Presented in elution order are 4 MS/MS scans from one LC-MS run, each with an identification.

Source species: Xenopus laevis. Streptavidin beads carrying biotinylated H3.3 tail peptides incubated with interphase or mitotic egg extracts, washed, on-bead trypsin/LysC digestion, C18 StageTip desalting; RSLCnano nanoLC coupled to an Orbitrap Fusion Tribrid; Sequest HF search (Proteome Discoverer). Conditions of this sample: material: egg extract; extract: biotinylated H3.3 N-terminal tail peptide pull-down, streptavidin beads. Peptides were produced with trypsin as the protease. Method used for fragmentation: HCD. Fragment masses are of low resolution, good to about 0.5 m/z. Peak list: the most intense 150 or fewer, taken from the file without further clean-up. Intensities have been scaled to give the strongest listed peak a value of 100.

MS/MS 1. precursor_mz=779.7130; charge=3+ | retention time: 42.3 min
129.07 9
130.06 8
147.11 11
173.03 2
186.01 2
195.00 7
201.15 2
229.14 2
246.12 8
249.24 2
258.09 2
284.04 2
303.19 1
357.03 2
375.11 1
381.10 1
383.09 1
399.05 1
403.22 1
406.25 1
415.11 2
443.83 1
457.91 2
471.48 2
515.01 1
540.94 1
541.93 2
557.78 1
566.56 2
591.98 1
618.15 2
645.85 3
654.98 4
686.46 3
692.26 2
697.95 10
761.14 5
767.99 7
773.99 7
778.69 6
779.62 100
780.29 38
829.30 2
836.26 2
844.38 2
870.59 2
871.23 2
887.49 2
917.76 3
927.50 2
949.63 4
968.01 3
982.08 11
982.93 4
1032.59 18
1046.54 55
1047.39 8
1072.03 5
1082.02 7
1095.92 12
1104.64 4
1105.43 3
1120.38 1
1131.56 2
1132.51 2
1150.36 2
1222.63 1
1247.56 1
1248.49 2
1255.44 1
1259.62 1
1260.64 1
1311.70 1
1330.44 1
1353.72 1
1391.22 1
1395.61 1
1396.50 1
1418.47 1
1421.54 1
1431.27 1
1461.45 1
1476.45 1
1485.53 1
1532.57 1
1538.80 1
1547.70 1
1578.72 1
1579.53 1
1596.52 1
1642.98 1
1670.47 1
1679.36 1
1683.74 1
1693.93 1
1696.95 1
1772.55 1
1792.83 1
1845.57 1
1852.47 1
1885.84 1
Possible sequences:
#1 GHGEYREIPSEREFFQEVK | 99%
Modifications: none
Precursor error: -0.6 ppm
Matched intensity: 34%
Bonds covered: 10 of 18
Order not shown by the fragments: G3-E7, P9-E11, R12-F14
Ion assignments: 129.07 y1-H2O, 147.11 y1, 195.00 b2, 229.14 y2-NH3, 246.12 y2, 357.03 y3-H2O, 375.11 y3, 415.11 b7²⁺, 541.93 y8²⁺, 654.98 b16³⁺, 761.14 y18³⁺, 773.99 p-H2O³⁺, 829.30 b7, 844.38 b14²⁺, 917.76 b15²⁺, 982.08 b16²⁺, 1046.54 b17²⁺, 1072.03 y17²⁺, 1095.92 b18²⁺, 1131.56 y18-H2O²⁺, 1395.61 y11, 1396.50 y11 iso1

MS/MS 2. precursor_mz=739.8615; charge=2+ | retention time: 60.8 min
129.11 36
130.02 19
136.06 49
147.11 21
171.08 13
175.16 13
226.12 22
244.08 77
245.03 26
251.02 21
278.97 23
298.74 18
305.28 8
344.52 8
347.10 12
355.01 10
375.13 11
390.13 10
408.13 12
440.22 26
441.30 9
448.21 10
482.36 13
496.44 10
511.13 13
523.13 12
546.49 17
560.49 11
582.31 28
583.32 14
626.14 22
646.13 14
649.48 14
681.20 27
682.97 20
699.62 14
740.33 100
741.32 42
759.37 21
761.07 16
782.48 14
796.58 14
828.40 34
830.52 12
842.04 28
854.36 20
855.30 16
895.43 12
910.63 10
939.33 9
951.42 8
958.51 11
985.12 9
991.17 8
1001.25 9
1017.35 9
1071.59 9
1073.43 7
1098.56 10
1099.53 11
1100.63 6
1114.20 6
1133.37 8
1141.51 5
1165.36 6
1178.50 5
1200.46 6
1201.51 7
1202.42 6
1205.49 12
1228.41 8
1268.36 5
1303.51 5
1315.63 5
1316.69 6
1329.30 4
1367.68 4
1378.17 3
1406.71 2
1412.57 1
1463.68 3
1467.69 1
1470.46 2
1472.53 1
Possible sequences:
#1 YDEDQFVAAPVPK | 99%
Modifications: none
Precursor error: -0.3 ppm
Matched intensity: 33%
Bonds covered: 11 of 12
Order not shown by the fragments: P10-V11
Ion assignments: 129.11 y1-H2O, 147.11 y1, 226.12 y2-H2O, 244.08 y2, 251.02 a2, 278.97 b2, 390.13 b3-H2O, 408.13 b3, 440.22 y4, 441.30 y4 iso1, 511.13 y5, 523.13 b4, 582.31 y6, 583.32 y6 iso1, 681.20 y7, 828.40 y8, 1071.59 y10, 1200.46 y11, 1315.63 y12

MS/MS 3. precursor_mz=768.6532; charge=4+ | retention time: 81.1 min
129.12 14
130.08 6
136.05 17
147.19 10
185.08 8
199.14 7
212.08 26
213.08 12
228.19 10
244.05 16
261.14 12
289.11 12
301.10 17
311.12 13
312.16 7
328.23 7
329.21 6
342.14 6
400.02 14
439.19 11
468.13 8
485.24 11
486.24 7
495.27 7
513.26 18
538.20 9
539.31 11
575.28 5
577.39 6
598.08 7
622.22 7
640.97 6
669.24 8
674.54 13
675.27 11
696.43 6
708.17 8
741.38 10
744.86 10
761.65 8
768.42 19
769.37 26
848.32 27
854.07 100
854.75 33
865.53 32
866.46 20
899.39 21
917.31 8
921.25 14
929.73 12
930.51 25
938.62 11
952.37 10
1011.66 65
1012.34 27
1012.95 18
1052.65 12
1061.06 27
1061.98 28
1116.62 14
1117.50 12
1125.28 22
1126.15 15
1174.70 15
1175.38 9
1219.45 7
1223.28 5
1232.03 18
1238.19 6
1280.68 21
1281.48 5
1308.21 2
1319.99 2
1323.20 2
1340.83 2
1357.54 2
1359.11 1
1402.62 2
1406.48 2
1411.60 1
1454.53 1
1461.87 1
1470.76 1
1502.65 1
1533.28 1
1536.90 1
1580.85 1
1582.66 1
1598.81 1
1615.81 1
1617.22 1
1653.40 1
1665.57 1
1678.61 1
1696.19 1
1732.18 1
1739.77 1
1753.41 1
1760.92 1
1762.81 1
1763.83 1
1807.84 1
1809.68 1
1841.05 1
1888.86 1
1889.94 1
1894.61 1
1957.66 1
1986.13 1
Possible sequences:
#1 VGDQLPNVQVYEGGPGNKVNIRDLFTNK | 99%
Modifications: none
Precursor error: +0.0 ppm
Matched intensity: 40%
Bonds covered: 14 of 27
Order not shown by the fragments: V1-Q4, Y11-E12, P15-N17, V19-D23, L24-T26
Ion assignments: 129.12 a2 or y1-H2O, 136.05 immonium Y, 147.19 y1, 244.05 a3 or y2-NH3, 261.14 y2, 400.02 b4, 485.24 a5, 495.27 b5-H2O, 513.26 b5, 539.31 y14³⁺, 577.39 y16³⁺, 622.22 y5, 674.54 y11²⁺, 696.43 a7, 854.07 y23³⁺ or b17-H2O²⁺, 865.53 y16²⁺, 1011.66 y18²⁺, 1061.06 y19²⁺, 1125.28 y20²⁺, 1174.70 y21²⁺, 1219.45 y10, 1232.03 y22²⁺, 1406.48 b26²⁺

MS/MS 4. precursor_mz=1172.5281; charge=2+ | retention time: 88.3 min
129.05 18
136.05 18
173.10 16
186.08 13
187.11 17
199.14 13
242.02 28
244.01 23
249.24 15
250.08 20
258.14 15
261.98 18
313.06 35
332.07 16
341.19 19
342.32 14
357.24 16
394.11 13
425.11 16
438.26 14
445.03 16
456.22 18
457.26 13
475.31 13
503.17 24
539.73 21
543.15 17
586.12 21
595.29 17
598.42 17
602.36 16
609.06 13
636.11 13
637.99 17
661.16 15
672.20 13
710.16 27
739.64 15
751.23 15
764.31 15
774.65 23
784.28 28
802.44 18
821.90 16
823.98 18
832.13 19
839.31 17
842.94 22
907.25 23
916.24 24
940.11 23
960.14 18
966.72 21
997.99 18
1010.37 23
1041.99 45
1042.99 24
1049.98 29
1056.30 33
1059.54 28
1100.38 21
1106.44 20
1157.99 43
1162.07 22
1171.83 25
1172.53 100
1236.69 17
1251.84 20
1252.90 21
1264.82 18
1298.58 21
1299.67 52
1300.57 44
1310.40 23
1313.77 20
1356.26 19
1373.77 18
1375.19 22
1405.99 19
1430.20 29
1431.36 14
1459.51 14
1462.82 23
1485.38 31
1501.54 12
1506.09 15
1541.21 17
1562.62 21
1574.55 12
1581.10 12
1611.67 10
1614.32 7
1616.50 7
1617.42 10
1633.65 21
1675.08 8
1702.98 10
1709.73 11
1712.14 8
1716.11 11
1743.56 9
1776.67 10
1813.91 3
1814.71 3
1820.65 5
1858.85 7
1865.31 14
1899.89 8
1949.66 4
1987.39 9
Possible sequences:
#1 NM[Oxidation]PSGVQEGEPFSEEAMLFTK | 90%
Modifications: oxidation on M2
Precursor error: +0.7 ppm
Matched intensity: 17%
Bonds covered: 9 of 20
Order not shown by the fragments: N1-M2, P3-G5, V6-Q7, P11-E14, A16-L18, F19-K21
Ion assignments: 129.05 y1-H2O, 244.01 b2-H2O, 261.98 b2, 503.17 b5, 710.16 y6, 839.31 y7, 916.24 b9, 1041.99 y19²⁺, 1299.67 y11, 1300.57 y11 iso1, 1485.38 y13, 1614.32 y14, 1616.50 b15-H2O, 1617.42 b15-NH3, 1949.66 b18